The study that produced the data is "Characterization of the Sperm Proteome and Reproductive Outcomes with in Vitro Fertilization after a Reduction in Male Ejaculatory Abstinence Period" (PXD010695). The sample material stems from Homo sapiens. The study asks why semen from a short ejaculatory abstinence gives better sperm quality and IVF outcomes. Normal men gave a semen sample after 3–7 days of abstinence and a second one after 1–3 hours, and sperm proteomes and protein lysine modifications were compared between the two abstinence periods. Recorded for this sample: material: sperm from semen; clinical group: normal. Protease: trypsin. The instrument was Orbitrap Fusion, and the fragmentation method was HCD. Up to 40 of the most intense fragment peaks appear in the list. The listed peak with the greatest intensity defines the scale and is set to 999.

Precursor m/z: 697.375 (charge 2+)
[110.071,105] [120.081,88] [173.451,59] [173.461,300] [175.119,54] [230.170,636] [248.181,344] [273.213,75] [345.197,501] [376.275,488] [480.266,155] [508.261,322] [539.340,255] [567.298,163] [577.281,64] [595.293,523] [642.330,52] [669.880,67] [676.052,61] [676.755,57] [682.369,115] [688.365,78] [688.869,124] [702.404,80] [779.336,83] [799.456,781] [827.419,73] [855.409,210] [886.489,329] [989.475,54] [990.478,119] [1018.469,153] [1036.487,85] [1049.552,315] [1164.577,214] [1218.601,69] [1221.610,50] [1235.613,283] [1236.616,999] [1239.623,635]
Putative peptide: [+229.1629]-DYSPYYK[+229.1629]
Match confidence: very strong
Elemental formula: C61[13C]8H98N10[15N]2O18; Monoisotopic mass: 1392.7331 Da; Share of listed intensity explained: 58%; Bond coverage: 6 of 6; Neutral mass: 1392.735 Da
Interpreted peaks:
230.170 → whole tag
345.197 → b1
376.275 → y1
480.266 → a2
508.261 → b2
539.340 → y2
567.298 → a3
577.281 → b3-H2O
595.293 → b3
688.365 → precursor-H2O++
688.869 → precursor-H2O++ isotope
702.404 → y3
799.456 → y4
827.419 → a5
855.409 → b5
886.489 → y5
990.478 → a6
1018.469 → b6
1049.552 → y6